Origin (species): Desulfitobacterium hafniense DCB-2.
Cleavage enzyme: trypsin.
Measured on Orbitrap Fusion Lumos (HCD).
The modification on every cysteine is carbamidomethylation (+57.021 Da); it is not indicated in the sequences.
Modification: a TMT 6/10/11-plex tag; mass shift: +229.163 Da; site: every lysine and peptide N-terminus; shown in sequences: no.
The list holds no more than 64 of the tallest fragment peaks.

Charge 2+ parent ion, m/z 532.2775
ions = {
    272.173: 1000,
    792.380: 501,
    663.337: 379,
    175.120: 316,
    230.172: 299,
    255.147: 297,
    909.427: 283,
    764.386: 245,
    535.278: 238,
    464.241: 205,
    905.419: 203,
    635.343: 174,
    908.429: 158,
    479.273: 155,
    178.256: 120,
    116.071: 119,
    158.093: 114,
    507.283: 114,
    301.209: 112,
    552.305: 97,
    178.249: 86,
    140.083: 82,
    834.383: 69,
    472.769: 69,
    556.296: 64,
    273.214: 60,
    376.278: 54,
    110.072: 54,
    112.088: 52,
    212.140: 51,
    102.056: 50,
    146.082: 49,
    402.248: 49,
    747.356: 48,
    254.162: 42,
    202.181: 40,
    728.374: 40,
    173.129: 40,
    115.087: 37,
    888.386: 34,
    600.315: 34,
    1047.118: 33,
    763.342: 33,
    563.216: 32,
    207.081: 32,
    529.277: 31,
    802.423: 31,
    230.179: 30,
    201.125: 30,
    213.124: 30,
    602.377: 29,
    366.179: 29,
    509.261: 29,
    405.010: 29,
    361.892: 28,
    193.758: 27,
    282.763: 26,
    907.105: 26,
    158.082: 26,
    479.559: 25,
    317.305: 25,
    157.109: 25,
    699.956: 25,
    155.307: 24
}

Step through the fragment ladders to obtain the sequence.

For the precursor at m/z 532.2775 in charge state 2+, the neutral mass is 1062.540 Da.

y series from the C-terminal end, starting value H2O + H+ (19.018):
y1 175.120: +156.102 = R
y2 272.173: +97.053 = P
y4 529.277: +257.104 = a gap (could be A + W, or E + Q, in either order)
y5 600.315: +71.038 = A
y6 763.342: +163.027 = M(+31.99)
Whole peptide (MH+) minus the last y ion: 300.21 = A with the terminal +229.16

The b-ion series, read from the N-terminus, with a start of 1.007 (one proton):
b1 301.209: +300.202 = A with the terminal +229.16
b2 464.241: +163.032 = M(+31.99)
b3 535.278: +71.037 = A
b4 663.337: +128.059 = Q
b5 792.380: +129.043 = E
Subtract the last b ion from the whole peptide (MH+, less water): 253.16 = a gap (could be P + R, in either order)

With a calculated mass of 1062.533 Da, AM[+31.9898]AQEPR is the matched peptide.

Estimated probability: 90%
Ion assignments:
- 272.173: y2
- 792.380: b5
- 663.337: b4
- 175.120: y1
- 230.172: tag ion
- 255.147: y2-NH3
- 764.386: a5
- 535.278: b3
- 464.241: b2
- 635.343: a4
- 158.093: y1-NH3
- 507.283: a3
- 301.209: b1
- 273.214: a1
- 112.088: immonium R-NH3
- 102.056: immonium E
- 254.162: y2-H2O
- 600.315: y5
- 763.342: y6
- 529.277: y4
- 157.109: y1-H2O